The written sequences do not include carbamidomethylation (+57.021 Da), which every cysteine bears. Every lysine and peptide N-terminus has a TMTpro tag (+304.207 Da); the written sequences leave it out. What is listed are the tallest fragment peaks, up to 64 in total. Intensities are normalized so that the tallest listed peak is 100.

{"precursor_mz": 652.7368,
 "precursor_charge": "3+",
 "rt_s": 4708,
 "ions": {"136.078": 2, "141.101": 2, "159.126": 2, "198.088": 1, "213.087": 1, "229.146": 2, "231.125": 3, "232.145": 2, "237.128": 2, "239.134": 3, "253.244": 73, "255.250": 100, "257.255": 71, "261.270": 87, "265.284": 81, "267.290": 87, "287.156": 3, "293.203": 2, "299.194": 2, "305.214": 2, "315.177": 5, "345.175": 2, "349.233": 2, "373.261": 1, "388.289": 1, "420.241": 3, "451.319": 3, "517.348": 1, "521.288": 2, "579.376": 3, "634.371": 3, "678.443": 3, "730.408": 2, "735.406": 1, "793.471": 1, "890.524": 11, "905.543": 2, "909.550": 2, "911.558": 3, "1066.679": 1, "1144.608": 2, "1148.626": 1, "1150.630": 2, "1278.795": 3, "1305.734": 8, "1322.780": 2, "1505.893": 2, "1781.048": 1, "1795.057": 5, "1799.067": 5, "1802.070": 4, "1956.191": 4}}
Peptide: DTIKPDVQK
Confidence in the match: 90%
Modifications: only the fixed ones | Elemental formula: C69[13C]21H153N15[15N]6O25 | Error: +0.6 ppm | Explained intensity: 6% | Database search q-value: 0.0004 | Precursor neutral mass: 1955.189 Da | Specificity: one end was not made by the enzyme
Ions assigned: 451.32 y1 | 579.38 y2 | 678.44 y3 | 793.47 y4 | 890.52 y5 | 420.24 b1 | 521.29 b2 | 634.37 b3 | 1066.68 b4 | 1956.19 precursor | 305.21 whole tag

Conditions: Source species: Cricetulus griseus. The enzyme used for digestion was trypsin. Run on timsTOF Pro.